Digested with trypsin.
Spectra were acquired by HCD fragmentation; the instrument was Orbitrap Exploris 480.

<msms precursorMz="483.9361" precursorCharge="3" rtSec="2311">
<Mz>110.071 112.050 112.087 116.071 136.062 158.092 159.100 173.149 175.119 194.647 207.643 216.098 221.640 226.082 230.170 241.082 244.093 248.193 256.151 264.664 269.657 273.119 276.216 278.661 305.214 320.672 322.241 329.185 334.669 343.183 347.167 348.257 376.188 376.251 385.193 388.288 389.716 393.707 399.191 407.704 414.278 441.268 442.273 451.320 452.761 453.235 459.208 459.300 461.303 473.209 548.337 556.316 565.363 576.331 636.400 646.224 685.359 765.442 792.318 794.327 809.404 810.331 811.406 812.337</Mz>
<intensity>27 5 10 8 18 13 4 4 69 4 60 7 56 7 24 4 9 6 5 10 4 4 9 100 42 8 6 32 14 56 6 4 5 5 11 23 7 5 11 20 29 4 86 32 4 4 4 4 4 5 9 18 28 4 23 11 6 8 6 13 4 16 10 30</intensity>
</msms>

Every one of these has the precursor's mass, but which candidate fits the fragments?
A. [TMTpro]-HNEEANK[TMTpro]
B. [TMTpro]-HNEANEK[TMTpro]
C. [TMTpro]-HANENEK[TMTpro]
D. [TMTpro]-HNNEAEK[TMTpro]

Candidate A. Matched b and y ion counts: 11 for A, 8 for B, 3 for C and 5 for D.

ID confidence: almost certain, 99%
Explained peaks: y1 +K[TMTpro] at 451.320, y2 +N at 565.363, y3 +A at 636.400, y4 +E at 765.442, b1 +[TMTpro]-H at 442.273, b1^2+ at 221.640, b2 +N at 556.316, b2^2+ at 278.661, b3 +E at 685.359, b3^2+ at 343.183, b4^2+ +E at 407.704, y2-NH3 at 548.337, b2-H2O^2+ at 269.657, b3-NH3^2+ at 334.669, b4-NH3^2+ at 399.191, a1 at 414.278, internal NE-CO at 216.098, internal NE-H2O at 226.082, internal NE at 244.093, imm. H at 110.071, tag ion at 305.214